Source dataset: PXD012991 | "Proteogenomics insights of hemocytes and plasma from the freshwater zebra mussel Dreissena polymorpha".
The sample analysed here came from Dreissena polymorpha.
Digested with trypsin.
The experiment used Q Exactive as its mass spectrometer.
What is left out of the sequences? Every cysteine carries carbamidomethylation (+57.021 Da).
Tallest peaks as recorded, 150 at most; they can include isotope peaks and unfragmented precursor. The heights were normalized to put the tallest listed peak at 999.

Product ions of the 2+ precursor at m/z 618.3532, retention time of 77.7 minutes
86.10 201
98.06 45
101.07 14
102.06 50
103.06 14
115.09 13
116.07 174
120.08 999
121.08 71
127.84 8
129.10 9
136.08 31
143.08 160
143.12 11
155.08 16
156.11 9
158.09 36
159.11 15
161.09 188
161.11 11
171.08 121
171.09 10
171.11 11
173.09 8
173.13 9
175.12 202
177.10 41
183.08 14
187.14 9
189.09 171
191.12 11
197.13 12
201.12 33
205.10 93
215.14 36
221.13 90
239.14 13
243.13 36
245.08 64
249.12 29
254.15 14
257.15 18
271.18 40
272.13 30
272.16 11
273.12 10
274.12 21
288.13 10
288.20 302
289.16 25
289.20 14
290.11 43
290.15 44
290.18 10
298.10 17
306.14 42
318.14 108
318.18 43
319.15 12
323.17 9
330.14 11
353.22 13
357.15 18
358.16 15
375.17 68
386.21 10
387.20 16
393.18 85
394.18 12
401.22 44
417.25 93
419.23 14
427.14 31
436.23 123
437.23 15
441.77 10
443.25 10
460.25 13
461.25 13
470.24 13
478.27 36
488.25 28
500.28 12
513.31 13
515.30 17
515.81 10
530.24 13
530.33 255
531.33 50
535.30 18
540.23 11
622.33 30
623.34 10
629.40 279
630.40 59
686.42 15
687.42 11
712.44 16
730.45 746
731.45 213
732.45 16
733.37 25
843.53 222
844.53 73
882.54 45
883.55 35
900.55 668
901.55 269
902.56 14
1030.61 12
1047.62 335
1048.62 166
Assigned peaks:
| m/z | ion |
|---|---|
| 175.12 | y1 +R |
| 288.20 | y2 +L |
| 417.25 | y3 +E |
| 530.33 | y4 +L |
| 629.40 | y5 +V |
| 730.45 | y6 +T |
| 843.53 | y7 +L |
| 900.55 | y8 +G |
| 1047.62 | y9 +F |
| 189.09 | b2 +ST |
| 393.18 | b4 +FG |
| 158.09 | y1-NH3 |
| 271.18 | y2-NH3 |
| 513.31 | y4-NH3 |
| 712.44 | y6-H2O |
| 882.54 | y8-H2O |
| 441.77 | y8-H2O²⁺ |
| 515.30 | y9-H2O²⁺ |
| 171.08 | b2-H2O |
| 318.14 | b3-H2O |
| 375.17 | b4-H2O |
| 488.25 | b5-H2O |
| 161.09 | a2 |
| 143.12 | internal-GL-CO |
| 171.11 | internal-GL |
| 173.13 | internal-TV-CO |
| 177.10 | internal-FG-CO |
| 187.14 | internal-LT-CO |
| 197.13 | internal-LT-H2O |
| 201.12 | internal-TV |
| 205.10 | internal-FG |
| 215.14 | internal-LT |
| 221.13 | internal-TF-CO |
| 243.13 | internal-LE |
| 249.12 | internal-TF |
| 288.13 | internal-TFG-H2O |
| 306.14 | internal-TFG |
| 318.18 | internal-FGL |
| 419.23 | internal-TFGL |
| 86.10 | immonium L/I |
| 102.06 | immonium E |
| 120.08 | immonium F |
| 121.08 | immonium F 13C |
| 289.20 | y2 13C |
| 319.15 | b3-H2O 13C |
| 394.18 | b4 13C |
| 531.33 | y4 13C |
| 630.40 | y5 13C |
| 731.45 | y6 13C |
| 732.45 | y6 13C2 |
| 844.53 | y7 13C |
| 883.55 | y8-H2O 13C |
| 901.55 | y8 13C |
| 902.56 | y8 13C2 |
| 1048.62 | y9 13C |
Possible peptides:
1. STFGLTVLELR	secure, 99%
PTMs: none
Matched intensity: 83%
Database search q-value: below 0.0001
Observed mass: 1234.692 Da
Residues the ladder does not order: S1-T2